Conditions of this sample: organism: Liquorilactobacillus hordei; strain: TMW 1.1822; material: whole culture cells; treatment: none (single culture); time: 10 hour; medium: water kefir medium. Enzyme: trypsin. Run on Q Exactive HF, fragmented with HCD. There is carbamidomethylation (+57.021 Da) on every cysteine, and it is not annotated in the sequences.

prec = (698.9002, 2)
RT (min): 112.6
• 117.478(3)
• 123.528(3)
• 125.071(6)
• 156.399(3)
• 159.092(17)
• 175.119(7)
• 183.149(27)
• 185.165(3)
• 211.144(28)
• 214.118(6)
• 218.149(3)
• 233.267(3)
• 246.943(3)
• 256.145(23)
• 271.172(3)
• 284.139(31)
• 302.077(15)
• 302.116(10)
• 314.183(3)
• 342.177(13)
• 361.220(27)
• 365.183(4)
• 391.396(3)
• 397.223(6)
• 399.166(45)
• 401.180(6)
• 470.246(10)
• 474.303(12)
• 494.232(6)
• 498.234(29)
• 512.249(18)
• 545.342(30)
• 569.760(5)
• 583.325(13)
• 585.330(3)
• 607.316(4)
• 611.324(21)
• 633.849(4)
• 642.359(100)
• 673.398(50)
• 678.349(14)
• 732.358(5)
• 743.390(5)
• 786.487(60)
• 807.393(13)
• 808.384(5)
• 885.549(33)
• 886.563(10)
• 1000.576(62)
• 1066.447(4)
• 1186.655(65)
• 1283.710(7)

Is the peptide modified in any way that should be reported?
No reportable modification.

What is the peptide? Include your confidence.
* IPWDVLQAISVR (0.99)

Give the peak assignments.
- 175.119: y1
- 361.220: y3
- 474.303: y4
- 545.342: y5
- 673.398: y6
- 786.487: y7
- 885.549: y8
- 1000.576: y9
- 1186.655: y10
- 1283.710: y11
- 642.359: y11^2
- 211.144: b2
- 397.223: b3
- 512.249: b4
- 611.324: b5
- 633.849: y11-NH3^2
- 494.232: b4-H2O
- 183.149: a2
- 583.325: a5
- 256.145: int(PW-CO)
- 284.139: int(PW)
- 302.116: int(WD)
- 399.166: int(PWD)
- 401.180: int(WDV)
- 498.234: int(PWDV)
- 159.092: imm(W)

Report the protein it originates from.
GMP synthase [glutamine-hydrolyzing] (guaA, A0A3S6QRI0, Liquorilactobacillus hordei), residues 480 to 491.

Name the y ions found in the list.
y1, y3, y4, y5, y6, y7, y8, y9, y10 and y11.

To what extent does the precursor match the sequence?
Computed m/z 698.9010, giving -1.1 ppm error.

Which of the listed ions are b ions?
b2, b3, b4 and b5.